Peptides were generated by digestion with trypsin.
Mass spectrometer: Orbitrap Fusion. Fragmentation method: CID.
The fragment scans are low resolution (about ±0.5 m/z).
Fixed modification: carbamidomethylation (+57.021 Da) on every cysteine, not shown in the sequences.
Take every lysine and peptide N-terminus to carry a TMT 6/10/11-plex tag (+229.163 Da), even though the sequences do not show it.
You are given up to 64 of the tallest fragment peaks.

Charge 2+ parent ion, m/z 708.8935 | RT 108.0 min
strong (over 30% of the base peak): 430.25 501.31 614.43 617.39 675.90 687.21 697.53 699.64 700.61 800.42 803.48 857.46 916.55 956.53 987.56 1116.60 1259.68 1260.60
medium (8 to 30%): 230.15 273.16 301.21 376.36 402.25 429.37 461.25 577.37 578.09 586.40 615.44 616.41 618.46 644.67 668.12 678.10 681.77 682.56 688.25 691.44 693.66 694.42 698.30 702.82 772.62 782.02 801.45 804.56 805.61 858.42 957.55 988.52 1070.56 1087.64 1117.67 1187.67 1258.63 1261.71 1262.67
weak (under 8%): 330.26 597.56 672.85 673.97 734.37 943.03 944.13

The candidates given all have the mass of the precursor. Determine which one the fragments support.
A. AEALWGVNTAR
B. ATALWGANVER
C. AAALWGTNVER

The answer is A, AEALWGVNTAR.

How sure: 99%
Annotation: a1 at 273.16; b1 at 301.21; y3-NH3 at 330.26; a2 at 402.25; b2 at 430.25; y4 at 461.25; b3 at 501.31; a4 at 586.40; b4 at 614.43; b4 13C at 615.44; y6 at 617.39; y6 13C at 618.46; parent-H2O(2+) at 699.64; b5 at 800.42; b5 13C at 801.45; y7 at 803.48; y7 13C at 804.56; b6 at 857.46; b6 13C at 858.42; y8 at 916.55; b7 at 956.53; b7 13C at 957.55; y9 at 987.56; y9 13C at 988.52; b8 at 1070.56; y10 at 1116.60; y10 13C at 1117.67